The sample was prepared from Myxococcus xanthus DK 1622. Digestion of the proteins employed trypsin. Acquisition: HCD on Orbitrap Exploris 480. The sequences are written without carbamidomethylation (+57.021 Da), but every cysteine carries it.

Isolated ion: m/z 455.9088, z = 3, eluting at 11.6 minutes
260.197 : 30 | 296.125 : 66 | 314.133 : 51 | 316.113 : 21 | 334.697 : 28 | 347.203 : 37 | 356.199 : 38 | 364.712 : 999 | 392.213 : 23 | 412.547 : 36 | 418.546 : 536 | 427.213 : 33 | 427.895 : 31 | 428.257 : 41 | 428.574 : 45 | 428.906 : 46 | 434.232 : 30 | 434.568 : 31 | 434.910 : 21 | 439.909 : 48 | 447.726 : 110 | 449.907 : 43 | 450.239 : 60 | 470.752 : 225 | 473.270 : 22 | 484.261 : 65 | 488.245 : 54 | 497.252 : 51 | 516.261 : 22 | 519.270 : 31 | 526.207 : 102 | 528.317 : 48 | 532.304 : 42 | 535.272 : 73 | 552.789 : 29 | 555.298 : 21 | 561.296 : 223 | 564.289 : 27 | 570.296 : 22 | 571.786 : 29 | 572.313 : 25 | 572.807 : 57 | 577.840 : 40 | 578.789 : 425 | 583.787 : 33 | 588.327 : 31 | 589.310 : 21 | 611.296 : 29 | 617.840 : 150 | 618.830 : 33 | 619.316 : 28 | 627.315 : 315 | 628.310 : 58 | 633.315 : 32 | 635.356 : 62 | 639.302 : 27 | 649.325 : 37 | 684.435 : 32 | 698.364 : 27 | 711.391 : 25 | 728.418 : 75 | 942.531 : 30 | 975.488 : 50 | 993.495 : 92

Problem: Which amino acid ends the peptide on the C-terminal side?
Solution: Lysine, symbol K.

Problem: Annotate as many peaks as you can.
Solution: 260.197 -> y2 +IK, 649.325 -> y5 +EEM, 993.495 -> y8 +SEK, 497.252 -> y8²⁺, 561.296 -> y9²⁺ +K, 617.840 -> y10²⁺ +L, 589.310 -> b5, 975.488 -> b8 +KEE, 488.245 -> b8²⁺, 552.789 -> y9-NH3²⁺, 356.199 -> b3-NH3, 449.907 -> precursor-H2O³⁺, 450.239 -> precursor-NH3³⁺

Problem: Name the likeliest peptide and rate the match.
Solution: MLKSEKEEMIK (99%)